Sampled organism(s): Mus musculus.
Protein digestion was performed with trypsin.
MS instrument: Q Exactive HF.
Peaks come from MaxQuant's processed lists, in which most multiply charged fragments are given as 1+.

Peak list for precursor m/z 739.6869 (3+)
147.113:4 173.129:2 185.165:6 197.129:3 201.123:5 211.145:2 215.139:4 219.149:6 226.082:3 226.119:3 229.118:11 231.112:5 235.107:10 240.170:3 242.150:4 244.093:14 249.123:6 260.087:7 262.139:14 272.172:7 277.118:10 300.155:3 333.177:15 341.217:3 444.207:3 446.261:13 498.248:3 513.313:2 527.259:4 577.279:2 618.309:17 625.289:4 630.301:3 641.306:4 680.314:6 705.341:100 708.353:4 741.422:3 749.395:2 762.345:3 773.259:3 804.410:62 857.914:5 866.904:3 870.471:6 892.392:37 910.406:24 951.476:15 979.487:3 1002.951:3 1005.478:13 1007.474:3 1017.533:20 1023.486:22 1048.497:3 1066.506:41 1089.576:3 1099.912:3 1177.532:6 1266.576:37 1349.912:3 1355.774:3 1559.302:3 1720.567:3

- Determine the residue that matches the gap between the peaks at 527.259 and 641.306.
  Measured gap 114.047 versus residue mass 114.043: a match to asparagine (N).

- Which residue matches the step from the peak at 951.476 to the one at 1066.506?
  The gap equals 115.030 and corresponds to aspartate (D), which has a residue mass of 115.027.

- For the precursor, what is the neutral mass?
  2216.039 Da, from (m/z − 1.00728) × 3.

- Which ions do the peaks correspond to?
  y7: 705.341
y8: 804.410
y10: 1066.506
b8-H2O: 892.392
b11: 1266.576
b8: 910.406
b9: 1023.486
y6: 618.309
y3: 333.177
y9: 951.476
QD internal: 244.093
y2: 262.139
y4: 446.261
b9-H2O: 1005.478
DL internal: 229.118
b2: 277.118
SGD internal: 260.087
a2: 249.123
b6-H2O: 680.314
y11-NH3: 1177.532
DL-CO internal: 201.123
b5: 641.306
b4: 527.259
y1: 147.113
LQ internal: 242.150
y10-H2O: 1048.497
DLA internal: 300.155

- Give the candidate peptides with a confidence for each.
  EFLHNGPDLQDFVSGDLADK, probability 99%

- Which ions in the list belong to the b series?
  b2, b4, b5, b8, b9 and b11.

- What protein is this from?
  Lipoyl synthase, mitochondrial (Lias, Q99M04), residues 36 to 55.

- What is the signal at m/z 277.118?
  m/z 277.118 is assigned as b2, that is, the first 2 residues (EF), charge 1+.

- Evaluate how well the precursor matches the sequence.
  The calculated m/z is 739.6868, so the error is +0.1 ppm.